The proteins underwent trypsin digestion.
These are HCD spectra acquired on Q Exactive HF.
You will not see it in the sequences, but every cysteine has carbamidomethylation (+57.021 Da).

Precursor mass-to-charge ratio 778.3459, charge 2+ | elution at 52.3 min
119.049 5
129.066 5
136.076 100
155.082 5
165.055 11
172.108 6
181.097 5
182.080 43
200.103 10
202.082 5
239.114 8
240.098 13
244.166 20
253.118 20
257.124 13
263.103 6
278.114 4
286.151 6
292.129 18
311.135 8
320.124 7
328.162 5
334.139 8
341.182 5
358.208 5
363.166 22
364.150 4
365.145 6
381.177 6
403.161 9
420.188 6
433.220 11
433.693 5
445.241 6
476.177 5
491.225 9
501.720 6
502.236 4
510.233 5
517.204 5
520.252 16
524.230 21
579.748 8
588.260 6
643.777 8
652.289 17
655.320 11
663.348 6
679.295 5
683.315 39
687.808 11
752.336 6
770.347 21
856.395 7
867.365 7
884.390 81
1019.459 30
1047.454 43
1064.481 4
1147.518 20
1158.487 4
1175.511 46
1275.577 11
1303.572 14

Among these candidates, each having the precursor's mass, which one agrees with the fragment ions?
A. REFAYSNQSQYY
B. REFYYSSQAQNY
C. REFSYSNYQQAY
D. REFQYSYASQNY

C
Matched b and y fragment ions: 4 for A, 4 for B, 16 for C and 4 for D.

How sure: 99%
Fragment annotation:
y1+ 182.080
y2+ 253.118
y3+ 381.177
b2+ 286.151
b3+ 433.220
b4+ 520.252
b5+ 683.315
b6+ 770.347
b7+ 884.390
b8+ 1047.454
b8++ 524.230
b9+ 1175.511
b9++ 588.260
b10+ 1303.572
b10++ 652.289
b11++ 687.808
y3-H2O+ 363.166
y3-NH3+ 364.150
y4-H2O+ 491.225
b4-H2O+ 502.236
b6-H2O+ 752.336
b7-NH3+ 867.365
b7-H2O++ 433.693
b9-NH3+ 1158.487
b9-NH3++ 579.748
b10-NH3++ 643.777
b11-NH3++ 679.295
a5+ 655.320
a7+ 856.395
a8+ 1019.459
a9+ 1147.518
a10+ 1275.577
int(QA-CO) 172.108
int(QA) 200.103
int(SN) 202.082
int(QQ) 257.124
int(NY) 278.114
int(YQ) 292.129
int(QQA) 328.162
int(YSN) 365.145
int(YQQ) 420.188
Y immonium 136.076